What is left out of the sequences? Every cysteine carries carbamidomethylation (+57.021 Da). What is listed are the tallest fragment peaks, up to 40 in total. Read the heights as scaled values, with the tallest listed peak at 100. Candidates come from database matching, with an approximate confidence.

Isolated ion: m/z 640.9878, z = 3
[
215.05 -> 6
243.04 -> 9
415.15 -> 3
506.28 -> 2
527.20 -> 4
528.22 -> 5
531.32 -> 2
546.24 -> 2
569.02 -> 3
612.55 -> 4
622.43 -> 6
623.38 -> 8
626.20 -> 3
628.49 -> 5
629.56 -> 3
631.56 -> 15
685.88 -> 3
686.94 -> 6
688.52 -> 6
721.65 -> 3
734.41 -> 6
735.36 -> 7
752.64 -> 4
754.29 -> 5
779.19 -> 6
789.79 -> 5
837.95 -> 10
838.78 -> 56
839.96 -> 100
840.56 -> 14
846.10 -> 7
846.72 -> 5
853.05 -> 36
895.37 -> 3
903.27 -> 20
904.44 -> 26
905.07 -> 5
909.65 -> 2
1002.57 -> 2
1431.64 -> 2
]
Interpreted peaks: 688.52 is y(12) 2+; 839.96 is y(15) 2+ +GDM; 904.44 is y(16) 2+ +E; 243.04 is b(2) +IE; 415.15 is b(4) +GD; 546.24 is b(5) +M; 612.55 is b(11) 2+; 1431.64 is b(13) +AH; 528.22 is b(5)-H2O; 215.05 is a(2); 631.56 is y(11) 2+ or a(6)
Ranked matches:
- IEGDMIVCAAYAHELPK[Label:2H(4)] (probable, 90%)
Modified residues: a SILAC label on K17 | Elemental formula: C84H129[2H]4N21O26S2 | Theoretical neutral mass: 1919.9423 Da | Matched intensity: 42% | Backbone bonds with an ion: 6 of 16 | Taxon: Homo sapiens

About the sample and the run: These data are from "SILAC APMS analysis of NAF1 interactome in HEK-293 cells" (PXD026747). Species sampled: Homo sapiens. Recorded for this sample: strain: Flp-In T-REx 293; material: cells; time: 3 h induction. The proteins were cleaved with trypsin. The experiment used LTQ Orbitrap Elite as its mass spectrometer. Fragment tolerance: 0.5 m/z.